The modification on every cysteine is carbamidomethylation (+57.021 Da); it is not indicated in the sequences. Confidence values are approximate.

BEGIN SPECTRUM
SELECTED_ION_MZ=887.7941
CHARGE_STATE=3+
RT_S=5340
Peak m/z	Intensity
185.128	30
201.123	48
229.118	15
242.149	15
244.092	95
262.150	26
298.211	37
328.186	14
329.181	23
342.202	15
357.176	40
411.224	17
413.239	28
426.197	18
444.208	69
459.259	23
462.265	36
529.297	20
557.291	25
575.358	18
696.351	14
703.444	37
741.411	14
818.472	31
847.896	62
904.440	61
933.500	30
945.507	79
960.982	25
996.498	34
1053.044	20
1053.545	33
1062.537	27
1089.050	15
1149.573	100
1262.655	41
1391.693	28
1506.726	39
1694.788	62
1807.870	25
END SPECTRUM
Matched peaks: 262.15 is y2 +SR | 462.27 is y4 +TV | 703.44 is y6 +KL | 818.47 is y7 +D | 933.50 is y8 +D | 1062.54 is y9 +E | 1149.57 is y10 +S | 1262.66 is y11 +L | 1391.69 is y12 +E | 696.35 is y12++ | 1506.73 is y13 +D | 1694.79 is y15 +GM | 847.90 is y15++ | 1807.87 is y16 +L | 904.44 is y16++ | 960.98 is y17++ +I | 996.50 is y18++ +A | 1053.04 is y19++ +I | 201.12 is b2 +SL | 329.18 is b3 +Q | 444.21 is b4 +D | 557.29 is b5 +I | 741.41 is b7 +IA | 426.20 is b4-H2O | 529.30 is a5 | 185.13 is int(IA) | 229.12 is int(DI) | 242.15 is int(LQ) | 244.09 is int(QD) | 298.21 is int(IIA) | 342.20 is int(DII) | 357.18 is int(LQD) | 413.24 is int(DIIA) | 1053.55 is y19++ M+1
Potential peptides:
1. SLQDIIAILGMDELSEDDKLTVSR | almost certain, 99%
Modified residues: none | Formula: C113H193N29O42S | Monoisotopic mass: 2660.3579 Da | Mass error: +1.0 ppm | Intensity explained: 88% | Bond coverage: 18 of 23 | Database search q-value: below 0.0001 | Protein: ATP synthase subunit beta (atpB, B7FS46) | Taxon: Phaeodactylum tricornutum | Observed mass: 2660.360 Da

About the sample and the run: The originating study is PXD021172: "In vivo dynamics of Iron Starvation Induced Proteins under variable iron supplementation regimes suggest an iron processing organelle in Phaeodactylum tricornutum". The sample was sourced from Phaeodactylum tricornutum. Recorded for this sample: material: cells. Protein digestion was performed with trypsin. The experiment used Q Exactive Plus as its mass spectrometer.